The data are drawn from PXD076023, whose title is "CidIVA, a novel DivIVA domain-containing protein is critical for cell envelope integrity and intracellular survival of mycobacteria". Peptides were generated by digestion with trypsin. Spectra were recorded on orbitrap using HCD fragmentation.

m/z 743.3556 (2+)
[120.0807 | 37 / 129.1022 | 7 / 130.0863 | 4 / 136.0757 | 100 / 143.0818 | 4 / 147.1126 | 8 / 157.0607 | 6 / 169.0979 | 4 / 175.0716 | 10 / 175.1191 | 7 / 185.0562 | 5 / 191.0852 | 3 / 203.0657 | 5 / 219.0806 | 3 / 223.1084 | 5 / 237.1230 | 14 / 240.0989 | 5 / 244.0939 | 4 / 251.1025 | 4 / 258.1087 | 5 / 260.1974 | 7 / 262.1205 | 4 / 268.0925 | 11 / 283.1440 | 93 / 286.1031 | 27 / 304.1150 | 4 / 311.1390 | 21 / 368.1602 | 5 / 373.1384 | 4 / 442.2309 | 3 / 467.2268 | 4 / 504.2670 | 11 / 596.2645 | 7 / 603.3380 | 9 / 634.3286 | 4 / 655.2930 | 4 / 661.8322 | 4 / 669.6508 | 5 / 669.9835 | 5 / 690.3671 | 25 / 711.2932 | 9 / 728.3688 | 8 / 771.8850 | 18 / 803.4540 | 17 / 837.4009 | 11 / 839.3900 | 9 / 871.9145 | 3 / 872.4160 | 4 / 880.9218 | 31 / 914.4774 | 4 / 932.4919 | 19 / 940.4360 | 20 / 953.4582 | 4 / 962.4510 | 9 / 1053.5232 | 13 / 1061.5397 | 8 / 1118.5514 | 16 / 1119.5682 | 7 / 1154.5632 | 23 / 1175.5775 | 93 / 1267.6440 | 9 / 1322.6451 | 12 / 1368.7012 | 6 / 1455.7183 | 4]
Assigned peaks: 147.11 [y1]; 260.20 [y2]; 504.27 [y4]; 603.34 [y5]; 690.37 [y6]; 803.45 [y7]; 932.49 [y8]; 1061.54 [y9]; 1118.55 [y10]; 1175.58 [y11]; 1322.65 [y12]; 661.83 [y12++]; 311.14 [b2]; 368.16 [b3]; 129.10 [y1-H2O]; 130.09 [y1-NH3]; 914.48 [y8-H2O]; 283.14 [a2]; 244.09 [int(GGE)]; 262.12 [int(FGG)]; 373.14 [int(GGEE)]; 120.08 [Imm-F]; 136.08 [Imm-Y]
Call: YFGGEELSVDEIK, very strong
Molecular formula: C67H100N14O24; Calculated mass: 1484.7035 Da; Precursor mass error: -4.6 ppm; Share of listed intensity explained: 60%; Bond coverage: 11 of 12; Neutral mass: 1484.697 Da; Order not fixed by the main ion series: D10-E11